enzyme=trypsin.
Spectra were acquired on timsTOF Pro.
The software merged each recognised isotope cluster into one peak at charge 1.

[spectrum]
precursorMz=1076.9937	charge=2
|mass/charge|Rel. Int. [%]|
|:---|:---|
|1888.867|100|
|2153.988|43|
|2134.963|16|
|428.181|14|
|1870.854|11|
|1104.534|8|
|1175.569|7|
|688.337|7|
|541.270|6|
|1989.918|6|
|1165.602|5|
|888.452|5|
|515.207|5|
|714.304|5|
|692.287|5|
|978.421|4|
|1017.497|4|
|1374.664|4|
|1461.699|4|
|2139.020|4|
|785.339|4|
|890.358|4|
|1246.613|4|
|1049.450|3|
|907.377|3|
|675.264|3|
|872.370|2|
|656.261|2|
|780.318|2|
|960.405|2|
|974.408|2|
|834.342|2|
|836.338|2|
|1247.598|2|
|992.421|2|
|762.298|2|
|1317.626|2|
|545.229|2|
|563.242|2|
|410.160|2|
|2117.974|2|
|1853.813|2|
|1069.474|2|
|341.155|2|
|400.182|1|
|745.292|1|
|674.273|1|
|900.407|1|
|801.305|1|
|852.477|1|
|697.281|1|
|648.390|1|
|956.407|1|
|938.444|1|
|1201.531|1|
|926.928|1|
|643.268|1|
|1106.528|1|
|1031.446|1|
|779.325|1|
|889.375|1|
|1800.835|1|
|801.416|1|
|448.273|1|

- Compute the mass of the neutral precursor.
  Mass (neutral) 2151.973 Da, computed as (m/z − 1.00728) × 2.

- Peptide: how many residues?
  The peptide is 21 residues long.

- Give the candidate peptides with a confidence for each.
  YTPSNESGAAASESLFISNHA (secure, 99%)

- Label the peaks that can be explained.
  341.155 [y3], 400.182 [int TPSN], 428.181 [y4], 515.207 [int PSNES], 541.270 [y5], 545.229 [b5-H2O], 563.242 [b5], 674.273 [b6-H2O], 675.264 [b6-NH3], 688.337 [y6], 692.287 [b6], 762.298 [b7-NH3], 779.325 [b7], 801.416 [y7], 836.338 [b8], 888.452 [y8], 889.375 [b9-H2O], 890.358 [b9-NH3], 907.377 [b9], 960.405 [b10-H2O], 978.421 [b10], 1017.497 [y9], 1031.446 [b11-H2O], 1049.450 [b11], 1104.534 [y10], 1175.569 [y11], 1246.613 [y12], 1317.626 [y13], 1374.664 [y14], 1461.699 [y15], 1870.854 [y19-H2O], 1888.867 [y19], 1989.918 [y20]